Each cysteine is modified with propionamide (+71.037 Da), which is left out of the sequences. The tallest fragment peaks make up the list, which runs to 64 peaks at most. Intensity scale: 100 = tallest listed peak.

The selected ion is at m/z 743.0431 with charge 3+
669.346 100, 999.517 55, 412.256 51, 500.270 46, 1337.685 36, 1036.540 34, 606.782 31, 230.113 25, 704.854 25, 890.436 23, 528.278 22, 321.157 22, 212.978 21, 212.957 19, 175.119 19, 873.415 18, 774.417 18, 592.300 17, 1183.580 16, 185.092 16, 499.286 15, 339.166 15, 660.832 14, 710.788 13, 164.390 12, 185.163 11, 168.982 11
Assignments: {"412.256": "y4", "499.286": "y5", "774.417": "y7", "999.517": "y9", "500.270": "y9^2", "1337.685": "y13", "669.346": "y13^2", "230.113": "b2", "528.278": "b5", "890.436": "b8", "660.832": "y13-17^2", "873.415": "b8-17", "185.092": "internal-PS", "339.166": "internal-PGPS"}
Assignment: TQQGLYQAPGPSPQFQSPPAK
ID confidence: very likely
Chemical formula: C100H151N27O31; Calculated monoisotopic mass: 2226.1069 Da; Precursor error: +0.2 ppm; Backbone bonds with an ion: 7 of 20; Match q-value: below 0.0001; Measured neutral mass: 2226.107 Da; Order not shown by the fragments: T1-Q2, Q3-L5, Y6-A8, P9-S12, P13-Q14, F15-Q16, P18-K21

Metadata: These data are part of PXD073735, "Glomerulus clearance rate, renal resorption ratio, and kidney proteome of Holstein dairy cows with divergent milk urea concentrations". The specimen is from Bos taurus. Sample conditions: strain: German Holstein; material: kidney cortex and medulla; medium: total mixed ration, 15% crude protein. Proteolysis was carried out with trypsin. Instrument = Q Exactive HF.